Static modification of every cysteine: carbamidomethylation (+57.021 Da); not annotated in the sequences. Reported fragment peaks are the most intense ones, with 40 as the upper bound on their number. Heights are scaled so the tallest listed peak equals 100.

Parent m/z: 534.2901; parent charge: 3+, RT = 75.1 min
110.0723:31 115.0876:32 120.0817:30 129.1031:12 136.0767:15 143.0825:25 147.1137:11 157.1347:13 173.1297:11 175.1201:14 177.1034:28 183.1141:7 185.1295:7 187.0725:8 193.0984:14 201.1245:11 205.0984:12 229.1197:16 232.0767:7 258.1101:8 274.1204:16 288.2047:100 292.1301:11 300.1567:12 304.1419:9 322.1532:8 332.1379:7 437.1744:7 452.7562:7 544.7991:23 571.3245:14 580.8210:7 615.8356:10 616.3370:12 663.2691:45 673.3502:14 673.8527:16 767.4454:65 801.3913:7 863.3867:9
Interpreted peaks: 175.12 is y1, 288.20 is y2, 571.32 is y5, 767.45 is y7, 452.76 is y8++, 544.80 is y10++, 615.84 is y12++, 673.35 is y13++, 143.08 is b2, 115.09 is a2, 157.13 is internal AL-CO, 185.13 is internal AL, 187.07 is internal DA, 201.12 is internal LD-CO, 229.12 is internal LD, 258.11 is internal DAA, 300.16 is internal ALD, 304.14 is internal PSH-H2O, 322.15 is internal PSH, 110.07 is imm. H, 616.34 is y12++ M+1, 673.85 is y13++ M+1
Match: AALDAAPSHPVPADLR (prob. 99%)
Mods: none | Calculated mass: 1599.8369 Da | Precursor error: +7.2 ppm | Intensity explained: 64% | Backbone bonds with an ion: 9 of 15 | Source protein: Long-chain fatty acid transport protein 5 (SLC27A5, Q9Y2P5) | Position in protein: 266-281

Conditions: Material from Homo sapiens was analysed. Experimental condition: method: Q Exactive, LC-MS/MS. Fragmented by HCD.